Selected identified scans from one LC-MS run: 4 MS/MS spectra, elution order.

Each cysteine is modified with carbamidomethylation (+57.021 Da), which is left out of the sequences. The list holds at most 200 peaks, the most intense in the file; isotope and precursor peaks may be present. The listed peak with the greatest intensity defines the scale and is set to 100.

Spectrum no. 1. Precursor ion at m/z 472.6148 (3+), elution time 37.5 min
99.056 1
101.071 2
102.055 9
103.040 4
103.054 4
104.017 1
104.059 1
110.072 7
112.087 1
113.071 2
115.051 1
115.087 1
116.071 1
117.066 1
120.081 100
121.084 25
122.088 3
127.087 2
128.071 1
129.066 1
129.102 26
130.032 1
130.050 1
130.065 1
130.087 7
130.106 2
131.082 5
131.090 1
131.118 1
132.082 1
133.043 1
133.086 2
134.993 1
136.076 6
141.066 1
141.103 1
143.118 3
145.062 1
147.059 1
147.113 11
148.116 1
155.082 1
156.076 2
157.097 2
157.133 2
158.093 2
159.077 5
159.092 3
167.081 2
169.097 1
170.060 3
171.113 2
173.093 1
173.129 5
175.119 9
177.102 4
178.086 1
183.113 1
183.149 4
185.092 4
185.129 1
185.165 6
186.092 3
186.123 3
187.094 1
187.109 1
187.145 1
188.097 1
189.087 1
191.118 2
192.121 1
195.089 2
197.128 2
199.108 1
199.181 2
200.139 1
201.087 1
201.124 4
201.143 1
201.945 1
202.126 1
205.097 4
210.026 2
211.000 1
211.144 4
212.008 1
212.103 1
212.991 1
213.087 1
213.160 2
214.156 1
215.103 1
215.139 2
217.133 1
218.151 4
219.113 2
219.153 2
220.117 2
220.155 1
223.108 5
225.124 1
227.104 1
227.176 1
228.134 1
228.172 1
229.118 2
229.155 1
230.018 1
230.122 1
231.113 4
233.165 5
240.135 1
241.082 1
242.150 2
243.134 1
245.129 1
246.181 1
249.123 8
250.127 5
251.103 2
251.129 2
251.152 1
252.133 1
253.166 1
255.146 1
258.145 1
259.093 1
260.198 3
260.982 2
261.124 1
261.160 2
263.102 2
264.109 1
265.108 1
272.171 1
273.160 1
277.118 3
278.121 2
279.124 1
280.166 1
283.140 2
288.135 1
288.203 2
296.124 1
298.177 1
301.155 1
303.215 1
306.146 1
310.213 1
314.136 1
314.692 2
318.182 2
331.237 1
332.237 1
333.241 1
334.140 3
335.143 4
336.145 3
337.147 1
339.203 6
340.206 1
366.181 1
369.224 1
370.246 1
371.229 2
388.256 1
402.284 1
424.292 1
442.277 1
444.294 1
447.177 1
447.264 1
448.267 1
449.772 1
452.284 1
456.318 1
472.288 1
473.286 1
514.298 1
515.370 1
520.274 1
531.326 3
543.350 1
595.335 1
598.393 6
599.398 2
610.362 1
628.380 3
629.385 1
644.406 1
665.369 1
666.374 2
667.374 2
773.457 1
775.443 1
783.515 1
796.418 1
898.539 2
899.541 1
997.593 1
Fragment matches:
* 147.11 = y1 +K
* 260.20 = y2 +L
* 388.26 = y3 +Q
* 598.39 = y5 +PI
* 783.52 = y7 +GK
* 898.54 = y8 +D
* 449.77 = y8^2+
* 159.08 = b2 +TG
* 306.15 = b3 +F
* 129.10 = y1-18
* 130.09 = y1-17
* 370.25 = y3-18
* 371.23 = y3-17
* 141.07 = b2-18
* 288.14 = b3-18
* 131.08 = a2
* 318.18 = internal GFL
* 339.20 = internal PIQ
* 101.07 = imm(Q)
* 120.08 = imm(F)
* 121.08 = imm(F) isotope
* 122.09 = imm(F) 2nd isotope
* 131.09 = y1-17 isotope
* 148.12 = y1 isotope
* 340.21 = internal PIQ isotope
* 599.40 = y5 isotope
* 899.54 = y8 isotope
Peptide matches:
1. TGFLVDGKPIQLK, very high, 98%
Calculated monoisotopic mass: 1414.8184 Da

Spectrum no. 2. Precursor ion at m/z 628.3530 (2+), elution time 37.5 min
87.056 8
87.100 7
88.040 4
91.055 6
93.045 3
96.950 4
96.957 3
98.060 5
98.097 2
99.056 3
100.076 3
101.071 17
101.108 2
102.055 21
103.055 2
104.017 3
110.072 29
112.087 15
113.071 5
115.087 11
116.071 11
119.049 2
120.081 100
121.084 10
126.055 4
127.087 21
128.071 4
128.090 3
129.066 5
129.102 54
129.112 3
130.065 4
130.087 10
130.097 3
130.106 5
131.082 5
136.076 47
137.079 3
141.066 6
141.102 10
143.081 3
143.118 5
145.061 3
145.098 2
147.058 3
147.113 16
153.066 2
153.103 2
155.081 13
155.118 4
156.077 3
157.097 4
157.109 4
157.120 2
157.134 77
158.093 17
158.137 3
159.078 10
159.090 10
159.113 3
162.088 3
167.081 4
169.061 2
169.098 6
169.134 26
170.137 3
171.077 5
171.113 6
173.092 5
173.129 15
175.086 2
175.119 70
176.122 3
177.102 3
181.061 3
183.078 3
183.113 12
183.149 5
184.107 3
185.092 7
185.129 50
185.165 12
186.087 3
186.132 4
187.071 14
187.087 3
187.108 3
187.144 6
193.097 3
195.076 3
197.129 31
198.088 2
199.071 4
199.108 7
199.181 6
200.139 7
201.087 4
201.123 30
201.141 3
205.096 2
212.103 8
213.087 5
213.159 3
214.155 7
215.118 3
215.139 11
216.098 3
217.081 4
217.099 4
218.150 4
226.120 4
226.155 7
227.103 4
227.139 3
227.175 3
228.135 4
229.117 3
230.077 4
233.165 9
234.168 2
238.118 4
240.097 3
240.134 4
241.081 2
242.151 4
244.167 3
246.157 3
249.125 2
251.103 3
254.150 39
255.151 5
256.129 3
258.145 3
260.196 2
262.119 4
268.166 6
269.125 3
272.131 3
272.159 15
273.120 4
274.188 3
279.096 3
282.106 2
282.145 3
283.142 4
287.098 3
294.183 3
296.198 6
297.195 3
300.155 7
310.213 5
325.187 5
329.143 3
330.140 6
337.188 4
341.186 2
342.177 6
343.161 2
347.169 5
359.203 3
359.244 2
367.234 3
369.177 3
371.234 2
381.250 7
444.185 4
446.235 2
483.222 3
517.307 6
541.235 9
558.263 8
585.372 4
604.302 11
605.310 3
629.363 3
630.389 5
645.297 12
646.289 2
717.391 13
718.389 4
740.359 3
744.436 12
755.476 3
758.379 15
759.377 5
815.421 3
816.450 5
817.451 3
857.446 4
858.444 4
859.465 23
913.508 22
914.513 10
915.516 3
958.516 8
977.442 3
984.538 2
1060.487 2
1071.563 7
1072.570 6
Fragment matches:
* 175.12 = y1 +R
* 347.17 = y3 +GD
* 446.24 = y4 +V
* 604.30 = y6 +SA
* 717.39 = y7 +L
* 359.20 = y7^2+
* 816.45 = y8 +V
* 913.51 = y9 +P
* 984.54 = y10 +A
* 1071.56 = y11 +S
* 185.13 = b2 +AL
* 272.16 = b3 +S
* 157.11 = y1-18
* 158.09 = y1-17
* 272.13 = y2-18
* 273.12 = y2-17
* 330.14 = y3-17
* 254.15 = b3-18
* 325.19 = b4-18
* 157.13 = a2
* 244.17 = a3
* 228.14 = internal AVG
* 238.12 = internal SAP-18
* 240.13 = internal SAV-18
* 256.13 = internal SAP
* 258.15 = internal SAV
* 268.17 = internal APV
* 310.21 = internal PVL
* 343.16 = internal AVGD
* 381.25 = internal APVL
* 88.04 = imm(D)
* 112.09 = imm(R-17)
* 129.11 = imm(R)
* 158.14 = a2 isotope
* 176.12 = y1 isotope
* 186.13 = b2 isotope
* 255.15 = b3-18 isotope
* 605.31 = y6 isotope
* 718.39 = y7 isotope
* 817.45 = y8 isotope
* 914.51 = y9 isotope
* 915.52 = y9 2nd isotope
* 1072.57 = y11 isotope
Peptide matches:
1. ALSAPVLSAVGDR, very high, 99%
Calculated monoisotopic mass: 1254.6932 Da

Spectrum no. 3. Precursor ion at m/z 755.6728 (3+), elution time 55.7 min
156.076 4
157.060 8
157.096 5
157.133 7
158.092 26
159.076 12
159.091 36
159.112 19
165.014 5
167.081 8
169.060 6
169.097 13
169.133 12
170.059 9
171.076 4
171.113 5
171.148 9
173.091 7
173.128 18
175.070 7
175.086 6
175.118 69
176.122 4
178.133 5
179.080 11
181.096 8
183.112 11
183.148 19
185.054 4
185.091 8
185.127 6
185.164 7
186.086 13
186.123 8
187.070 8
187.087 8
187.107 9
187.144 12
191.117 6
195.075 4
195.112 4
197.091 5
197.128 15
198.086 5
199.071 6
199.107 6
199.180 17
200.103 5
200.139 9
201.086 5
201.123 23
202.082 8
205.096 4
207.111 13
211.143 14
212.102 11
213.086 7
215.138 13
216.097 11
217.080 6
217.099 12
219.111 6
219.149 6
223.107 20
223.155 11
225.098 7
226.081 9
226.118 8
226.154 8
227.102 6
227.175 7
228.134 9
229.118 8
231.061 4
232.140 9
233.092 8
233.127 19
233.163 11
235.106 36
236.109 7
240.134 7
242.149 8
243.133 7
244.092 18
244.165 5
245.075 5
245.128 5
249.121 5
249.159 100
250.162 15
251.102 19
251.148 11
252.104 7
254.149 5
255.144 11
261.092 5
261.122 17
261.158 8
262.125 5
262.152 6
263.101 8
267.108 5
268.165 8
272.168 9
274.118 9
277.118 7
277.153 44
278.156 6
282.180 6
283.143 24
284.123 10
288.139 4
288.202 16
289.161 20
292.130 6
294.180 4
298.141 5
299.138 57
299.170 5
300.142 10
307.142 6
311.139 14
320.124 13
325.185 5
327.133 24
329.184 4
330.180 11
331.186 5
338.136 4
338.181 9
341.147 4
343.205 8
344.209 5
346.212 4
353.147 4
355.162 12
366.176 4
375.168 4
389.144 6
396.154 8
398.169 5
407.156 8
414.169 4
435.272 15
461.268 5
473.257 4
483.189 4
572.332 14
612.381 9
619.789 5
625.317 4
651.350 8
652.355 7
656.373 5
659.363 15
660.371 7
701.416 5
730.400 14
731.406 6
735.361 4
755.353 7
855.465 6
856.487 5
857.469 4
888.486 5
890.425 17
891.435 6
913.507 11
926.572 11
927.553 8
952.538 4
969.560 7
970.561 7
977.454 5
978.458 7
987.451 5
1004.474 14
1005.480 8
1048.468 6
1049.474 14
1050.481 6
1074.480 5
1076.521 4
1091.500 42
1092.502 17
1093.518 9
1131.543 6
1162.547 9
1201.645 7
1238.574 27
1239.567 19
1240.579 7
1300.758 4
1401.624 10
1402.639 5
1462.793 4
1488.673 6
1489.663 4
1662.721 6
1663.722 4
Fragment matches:
* 175.12 = y1 +R
* 288.20 = y2 +I
* 435.27 = y3 +F
* 572.33 = y4 +H
* 659.36 = y5 +S
* 330.18 = y5^2+
* 730.40 = y6 +A
* 890.43 = y7 +C
* 1004.47 = y8 +N
* 1091.50 = y9 +S
* 1238.57 = y10 +F
* 619.79 = y10^2+
* 1401.62 = y11 +Y
* 1488.67 = y12 +S
* 1662.72 = y14 +SS
* 277.15 = b2 +IY
* 158.09 = y1-17
* 987.45 = y8-17
* 1074.48 = y9-17
* 249.16 = a2
* 320.12 = internal YSS-18
* 338.14 = internal YSS
* 398.17 = internal SYF
* 176.12 = y1 isotope
* 250.16 = a2 isotope
* 278.16 = b2 isotope
* 660.37 = y5 isotope
* 731.41 = y6 isotope
* 891.44 = y7 isotope
* 1005.48 = y8 isotope
* 1092.50 = y9 isotope
* 1239.57 = y10 isotope
* 1240.58 = y10 2nd isotope
* 1663.72 = y14 isotope
Peptide matches:
1. IYYYSSSYFSNCASHFIR, very high, 99%
Calculated monoisotopic mass: 2263.9997 Da

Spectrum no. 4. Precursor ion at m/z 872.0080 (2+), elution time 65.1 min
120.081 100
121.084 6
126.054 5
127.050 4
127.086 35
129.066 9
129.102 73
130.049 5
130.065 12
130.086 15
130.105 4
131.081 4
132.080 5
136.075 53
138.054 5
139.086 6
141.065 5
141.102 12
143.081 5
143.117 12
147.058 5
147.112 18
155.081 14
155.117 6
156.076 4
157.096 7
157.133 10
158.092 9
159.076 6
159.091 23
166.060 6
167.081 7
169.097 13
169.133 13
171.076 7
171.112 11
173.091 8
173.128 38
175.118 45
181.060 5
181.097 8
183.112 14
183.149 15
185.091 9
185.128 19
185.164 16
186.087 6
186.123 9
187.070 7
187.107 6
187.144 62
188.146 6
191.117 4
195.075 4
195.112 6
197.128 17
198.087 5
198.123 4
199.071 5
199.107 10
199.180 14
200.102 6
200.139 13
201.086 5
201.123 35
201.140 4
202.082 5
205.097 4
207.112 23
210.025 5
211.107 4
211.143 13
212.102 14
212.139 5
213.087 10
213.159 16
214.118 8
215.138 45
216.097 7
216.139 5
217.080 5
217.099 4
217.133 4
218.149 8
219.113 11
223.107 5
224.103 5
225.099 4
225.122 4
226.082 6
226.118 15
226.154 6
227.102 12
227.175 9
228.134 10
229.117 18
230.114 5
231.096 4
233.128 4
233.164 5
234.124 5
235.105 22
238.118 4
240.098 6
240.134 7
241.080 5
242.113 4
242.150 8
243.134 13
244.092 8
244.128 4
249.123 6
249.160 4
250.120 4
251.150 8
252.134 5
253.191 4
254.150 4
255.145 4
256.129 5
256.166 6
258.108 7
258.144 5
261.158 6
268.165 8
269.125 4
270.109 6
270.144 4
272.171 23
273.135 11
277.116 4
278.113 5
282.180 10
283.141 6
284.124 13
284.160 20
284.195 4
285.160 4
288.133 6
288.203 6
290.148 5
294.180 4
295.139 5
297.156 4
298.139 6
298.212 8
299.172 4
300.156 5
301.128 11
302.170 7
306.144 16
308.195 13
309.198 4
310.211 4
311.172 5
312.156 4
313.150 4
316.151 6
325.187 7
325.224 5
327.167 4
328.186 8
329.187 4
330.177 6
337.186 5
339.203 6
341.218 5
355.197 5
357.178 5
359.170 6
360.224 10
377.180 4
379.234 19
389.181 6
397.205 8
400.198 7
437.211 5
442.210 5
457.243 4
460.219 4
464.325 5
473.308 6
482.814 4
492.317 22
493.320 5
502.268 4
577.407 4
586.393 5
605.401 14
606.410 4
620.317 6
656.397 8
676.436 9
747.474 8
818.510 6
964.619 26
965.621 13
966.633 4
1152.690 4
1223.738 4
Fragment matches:
* 147.11 = y1 +K
* 218.15 = y2 +A
* 360.22 = y4 +AA
* 473.31 = y5 +I
* 586.39 = y6 +L
* 964.62 = y10
* 482.81 = y10^2+
* 1152.69 = y12 +ST
* 1223.74 = y13 +A
* 215.14 = b2 +TL
* 302.17 = b3 +S
* 129.10 = y1-18
* 130.09 = y1-17
* 200.14 = y2-18
* 201.12 = y2-17
* 197.13 = b2-18
* 284.16 = b3-18
* 502.27 = b5-18
* 187.14 = a2
* 212.10 = internal AAS-18
* 214.12 = internal AAA
* 230.11 = internal AAS
* 256.17 = internal IAA
* 282.18 = internal PLA
* 288.13 = internal SFA-18
* 290.15 = internal FAA
* 298.21 = internal LAL
* 306.14 = internal SFA
* 308.20 = internal PPL
* 357.18 = internal ASTP
* 377.18 = internal SFAA
* 379.23 = internal PPLA
* 492.32 = internal PPLAL
* 605.40 = internal PPLALI
* 120.08 = imm(F)
* 121.08 = imm(F) isotope
* 188.15 = a2 isotope
* 201.14 = y2-18 isotope
* 216.14 = b2 isotope
* 309.20 = internal PPL isotope
* 493.32 = internal PPLAL isotope
* 965.62 = y10 isotope
Peptide matches:
1. TLSFAASTPPLALIAAAK, high, 90%
Calculated monoisotopic mass: 1741.9978 Da

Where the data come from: Cleavage enzyme: trypsin. The technique used to fragment the peptides was HCD.